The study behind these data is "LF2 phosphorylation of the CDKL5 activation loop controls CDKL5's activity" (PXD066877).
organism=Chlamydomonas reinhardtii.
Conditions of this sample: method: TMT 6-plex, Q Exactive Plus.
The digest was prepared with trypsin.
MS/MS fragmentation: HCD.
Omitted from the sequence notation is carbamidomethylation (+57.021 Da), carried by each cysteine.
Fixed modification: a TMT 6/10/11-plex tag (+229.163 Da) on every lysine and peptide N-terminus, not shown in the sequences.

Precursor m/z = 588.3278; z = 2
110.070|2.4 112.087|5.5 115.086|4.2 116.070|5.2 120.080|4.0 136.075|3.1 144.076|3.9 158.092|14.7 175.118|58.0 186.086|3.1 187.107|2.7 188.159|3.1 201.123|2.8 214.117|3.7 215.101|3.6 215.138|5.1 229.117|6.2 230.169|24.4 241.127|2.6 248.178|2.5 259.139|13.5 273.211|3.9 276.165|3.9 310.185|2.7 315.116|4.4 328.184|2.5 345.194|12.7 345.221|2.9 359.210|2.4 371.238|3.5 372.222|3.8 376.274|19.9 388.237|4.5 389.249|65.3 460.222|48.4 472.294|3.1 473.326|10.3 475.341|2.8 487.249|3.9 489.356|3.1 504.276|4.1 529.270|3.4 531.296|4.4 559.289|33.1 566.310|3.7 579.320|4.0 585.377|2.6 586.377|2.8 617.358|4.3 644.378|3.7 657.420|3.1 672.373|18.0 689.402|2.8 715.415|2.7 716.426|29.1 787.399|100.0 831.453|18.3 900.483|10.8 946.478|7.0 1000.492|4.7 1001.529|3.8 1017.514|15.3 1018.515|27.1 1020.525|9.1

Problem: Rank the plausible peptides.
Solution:
1. DDVLDLTR | 0.99

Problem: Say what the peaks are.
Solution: 112.087 imm. R-NH3, 158.092 y1-NH3, 175.118 y1, 187.107 internal-DV-CO, 201.123 internal-LD-CO, 215.101 internal-DV, 215.138 internal-LT, 229.117 internal-LD, 230.169 tag ion, 259.139 y2-NH3, 276.165 y2, 328.184 internal-DVL, 345.194 b1, 371.238 y3-H2O, 372.222 y3-NH3, 389.249 y3, 460.222 b2, 487.249 y4-NH3, 504.276 y4, 531.296 a3, 559.289 b3, 579.320 precursor-H2O++, 617.358 y5, 644.378 a4, 672.373 b4, 716.426 y6, 787.399 b5, 831.453 y7, 900.483 b6, 1001.529 b7

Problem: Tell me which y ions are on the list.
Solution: y1, y2, y3, y4, y5, y6 and y7.